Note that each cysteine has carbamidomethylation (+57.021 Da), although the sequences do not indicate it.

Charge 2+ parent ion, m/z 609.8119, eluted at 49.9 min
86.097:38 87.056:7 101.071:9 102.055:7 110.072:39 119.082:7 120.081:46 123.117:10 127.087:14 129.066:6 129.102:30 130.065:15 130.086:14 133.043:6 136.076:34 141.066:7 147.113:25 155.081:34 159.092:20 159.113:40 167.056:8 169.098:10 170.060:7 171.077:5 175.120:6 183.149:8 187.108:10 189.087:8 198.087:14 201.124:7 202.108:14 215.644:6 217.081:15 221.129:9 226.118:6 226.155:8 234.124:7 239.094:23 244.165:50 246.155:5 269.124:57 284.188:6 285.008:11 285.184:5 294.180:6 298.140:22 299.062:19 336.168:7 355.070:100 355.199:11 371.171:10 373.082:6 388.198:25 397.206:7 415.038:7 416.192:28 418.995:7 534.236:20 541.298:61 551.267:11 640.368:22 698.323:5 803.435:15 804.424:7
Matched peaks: 87.056 is imm. N | 102.055 is imm. E | 120.081 is imm. F | 127.087 is a2 | 129.102 is y1-H2O | 130.086 is y1-NH3 | 136.076 is imm. Y | 147.113 is y1 | 155.081 is b2 | 226.155 is y2-H2O | 244.165 is y2 | 269.124 is b3 | 298.140 is internal PAE | 355.199 is y3-H2O | 388.198 is a4 | 397.206 is internal VPAE | 416.192 is b4 | 541.298 is y5 | 640.368 is y6 | 803.435 is y7
Hits:
#1 (+26.02)-AGNFYVPAEPK [85%]
Error: +1.0 ppm | Cleavages seen: 7 of 10 | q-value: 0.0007 | From protein: Large ribosomal subunit protein uL30 (Rpl7, P14148) | Taxon: Mus musculus | Order taken from the database: A1-G2, P7-E9

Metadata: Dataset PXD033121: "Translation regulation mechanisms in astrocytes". The analysed material came from Mus musculus. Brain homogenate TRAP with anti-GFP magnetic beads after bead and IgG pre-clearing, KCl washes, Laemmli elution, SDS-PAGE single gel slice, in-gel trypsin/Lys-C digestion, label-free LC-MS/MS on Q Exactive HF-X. Proteins were subjected to digestion with trypsin. Note that fragmentation was by HCD.